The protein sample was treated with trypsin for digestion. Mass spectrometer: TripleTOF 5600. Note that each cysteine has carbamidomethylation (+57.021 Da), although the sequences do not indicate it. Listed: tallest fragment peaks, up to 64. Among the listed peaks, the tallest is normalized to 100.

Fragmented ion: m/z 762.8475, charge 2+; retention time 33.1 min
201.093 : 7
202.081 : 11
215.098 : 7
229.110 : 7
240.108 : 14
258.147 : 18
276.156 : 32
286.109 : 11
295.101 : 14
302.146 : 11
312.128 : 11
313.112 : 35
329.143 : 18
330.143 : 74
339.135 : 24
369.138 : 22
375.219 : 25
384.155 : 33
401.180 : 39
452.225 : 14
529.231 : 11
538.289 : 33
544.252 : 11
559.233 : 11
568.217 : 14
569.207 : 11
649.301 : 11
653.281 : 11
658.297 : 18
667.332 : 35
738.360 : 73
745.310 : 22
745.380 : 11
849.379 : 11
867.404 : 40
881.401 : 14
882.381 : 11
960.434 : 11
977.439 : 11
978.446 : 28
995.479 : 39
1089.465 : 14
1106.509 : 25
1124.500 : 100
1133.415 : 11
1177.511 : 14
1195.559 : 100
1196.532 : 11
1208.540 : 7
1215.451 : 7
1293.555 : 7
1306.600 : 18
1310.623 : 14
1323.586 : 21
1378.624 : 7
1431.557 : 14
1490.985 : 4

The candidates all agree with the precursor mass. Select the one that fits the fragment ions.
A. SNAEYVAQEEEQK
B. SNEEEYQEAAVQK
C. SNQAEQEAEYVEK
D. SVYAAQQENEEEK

C, sequence SNQAEQEAEYVEK. A count of matched b and y ions gives 2 for A, 2 for B, 13 for C and 1 for D.

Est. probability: 99%
Marked peaks: {"276.156": "y2+", "375.219": "y3+", "538.289": "y4+", "667.332": "y5+", "738.360": "y6+", "867.404": "y7+", "995.479": "y8+", "1124.500": "y9+", "1195.559": "y10+", "1323.586": "y11+", "202.081": "b2+", "330.143": "b3+", "401.180": "b4+", "258.147": "y2-H2O+", "977.439": "y8-H2O+", "978.446": "y8-NH3+", "1106.509": "y9-H2O+", "1306.600": "y11-NH3+", "312.128": "b3-H2O+", "313.112": "b3-NH3+", "384.155": "b4-NH3+", "302.146": "a3+", "329.143": "internal-QAE"}